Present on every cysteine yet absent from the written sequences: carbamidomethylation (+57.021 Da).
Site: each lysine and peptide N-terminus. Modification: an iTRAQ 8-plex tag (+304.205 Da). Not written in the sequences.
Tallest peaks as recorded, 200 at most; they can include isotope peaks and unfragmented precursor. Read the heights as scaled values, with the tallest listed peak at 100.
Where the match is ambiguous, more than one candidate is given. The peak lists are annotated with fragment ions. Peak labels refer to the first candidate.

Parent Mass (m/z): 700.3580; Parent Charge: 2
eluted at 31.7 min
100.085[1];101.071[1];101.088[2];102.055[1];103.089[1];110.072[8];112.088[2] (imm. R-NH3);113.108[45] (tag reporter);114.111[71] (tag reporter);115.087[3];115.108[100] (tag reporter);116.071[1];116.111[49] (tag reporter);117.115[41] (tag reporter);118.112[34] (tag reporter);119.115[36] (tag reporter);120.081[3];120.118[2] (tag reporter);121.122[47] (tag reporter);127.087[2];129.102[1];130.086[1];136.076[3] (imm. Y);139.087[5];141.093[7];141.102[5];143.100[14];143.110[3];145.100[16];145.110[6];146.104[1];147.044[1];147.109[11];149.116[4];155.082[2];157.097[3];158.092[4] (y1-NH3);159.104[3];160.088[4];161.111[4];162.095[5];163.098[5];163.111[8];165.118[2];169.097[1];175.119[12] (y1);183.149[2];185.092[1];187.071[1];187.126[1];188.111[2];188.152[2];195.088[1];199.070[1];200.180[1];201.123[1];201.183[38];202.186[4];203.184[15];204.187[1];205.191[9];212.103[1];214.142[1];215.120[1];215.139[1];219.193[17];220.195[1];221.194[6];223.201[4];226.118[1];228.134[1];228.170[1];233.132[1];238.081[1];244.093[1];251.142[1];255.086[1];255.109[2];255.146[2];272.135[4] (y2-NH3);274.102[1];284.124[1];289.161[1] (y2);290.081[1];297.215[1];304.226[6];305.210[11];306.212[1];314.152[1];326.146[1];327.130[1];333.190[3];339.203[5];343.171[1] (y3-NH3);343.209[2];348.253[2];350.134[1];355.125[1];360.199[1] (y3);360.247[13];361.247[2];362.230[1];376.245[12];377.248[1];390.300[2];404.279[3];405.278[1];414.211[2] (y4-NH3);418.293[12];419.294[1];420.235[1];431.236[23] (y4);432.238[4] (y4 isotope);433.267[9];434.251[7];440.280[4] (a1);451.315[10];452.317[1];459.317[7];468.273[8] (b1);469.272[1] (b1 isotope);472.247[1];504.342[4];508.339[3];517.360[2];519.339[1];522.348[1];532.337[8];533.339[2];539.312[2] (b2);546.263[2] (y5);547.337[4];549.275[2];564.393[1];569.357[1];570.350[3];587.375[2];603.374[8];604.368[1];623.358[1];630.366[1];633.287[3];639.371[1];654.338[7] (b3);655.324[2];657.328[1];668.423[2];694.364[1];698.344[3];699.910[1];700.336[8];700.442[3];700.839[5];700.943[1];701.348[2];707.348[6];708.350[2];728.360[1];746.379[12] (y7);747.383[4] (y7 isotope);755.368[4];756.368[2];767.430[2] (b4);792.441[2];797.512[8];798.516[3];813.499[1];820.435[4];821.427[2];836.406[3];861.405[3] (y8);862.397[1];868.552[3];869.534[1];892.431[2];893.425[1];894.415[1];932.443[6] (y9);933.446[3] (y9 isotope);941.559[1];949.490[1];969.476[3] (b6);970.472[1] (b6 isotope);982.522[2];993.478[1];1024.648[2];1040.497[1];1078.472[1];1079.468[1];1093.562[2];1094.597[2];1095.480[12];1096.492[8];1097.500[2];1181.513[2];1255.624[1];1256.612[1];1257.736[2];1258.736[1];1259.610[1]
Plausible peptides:
1. YADLSDAANR (0.99)
Calculated mass: 1398.7046 Da
Cleavages seen: 9 of 9
Source protein: Peripherin (PRPH, P41219)
Location: 291-300
Species: Homo sapiens
Observed mass: 1398.701 Da

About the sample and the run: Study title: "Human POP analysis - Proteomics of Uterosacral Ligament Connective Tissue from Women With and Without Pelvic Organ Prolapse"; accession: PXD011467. Sample: Homo sapiens. Conditions of this sample: material: uterosacral ligament connective tissue. The proteins were cleaved with trypsin. Acquired on Q Exactive.